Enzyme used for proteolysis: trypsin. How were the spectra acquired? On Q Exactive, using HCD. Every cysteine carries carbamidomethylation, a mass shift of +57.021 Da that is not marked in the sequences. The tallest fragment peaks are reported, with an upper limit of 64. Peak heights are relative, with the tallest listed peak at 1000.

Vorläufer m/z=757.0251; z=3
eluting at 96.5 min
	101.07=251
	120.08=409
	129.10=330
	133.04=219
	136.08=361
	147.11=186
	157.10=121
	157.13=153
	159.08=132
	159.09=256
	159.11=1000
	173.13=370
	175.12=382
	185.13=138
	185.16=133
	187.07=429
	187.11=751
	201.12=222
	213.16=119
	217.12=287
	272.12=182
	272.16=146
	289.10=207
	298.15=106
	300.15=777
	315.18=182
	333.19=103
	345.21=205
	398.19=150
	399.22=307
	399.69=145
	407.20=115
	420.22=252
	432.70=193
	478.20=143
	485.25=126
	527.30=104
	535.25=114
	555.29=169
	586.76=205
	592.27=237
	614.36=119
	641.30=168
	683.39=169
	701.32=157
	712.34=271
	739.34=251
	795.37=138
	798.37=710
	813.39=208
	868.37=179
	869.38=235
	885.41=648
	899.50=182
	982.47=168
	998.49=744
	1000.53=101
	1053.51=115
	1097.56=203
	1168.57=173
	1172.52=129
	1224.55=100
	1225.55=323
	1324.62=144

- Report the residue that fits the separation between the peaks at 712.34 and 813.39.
  The observed gap, 101.05, agrees with the residue mass of threonine (T), 101.05.

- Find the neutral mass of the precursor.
  Applying (m/z − 1.00728) × 3 yields 2268.053 Da.

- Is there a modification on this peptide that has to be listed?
  The answer is no.

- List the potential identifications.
  NPQGPFATCQAVLSPSEYFR
Conf.: confident

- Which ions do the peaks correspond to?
  * 101.07 = immonium Q
* 120.08 = immonium F
* 133.04 = immonium C(cam)
* 136.08 = immonium Y
* 175.12 = y1
* 272.12 = internal SPS
* 399.69 = y6 2+
* 485.25 = y3
* 641.30 = b6
* 701.32 = y5
* 712.34 = b7
* 795.37 = b8-H2O
* 798.37 = y6
* 813.39 = b8
* 868.37 = y7-NH3
* 885.41 = y7
* 998.49 = y8
* 1097.56 = y9
* 1172.52 = b11

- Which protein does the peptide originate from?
  IgGFc-binding protein (FCGBP, Q9Y6R7, Homo sapiens), residues 5055 to 5074.

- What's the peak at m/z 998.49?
  The peak at m/z 998.49 is y8: the last 8 residues (LSPSEYFR), charge 1+.

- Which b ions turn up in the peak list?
  b6, b7, b8 and b11.

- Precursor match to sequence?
  The theoretical m/z is 757.0284, which gives an error of -4.4 ppm.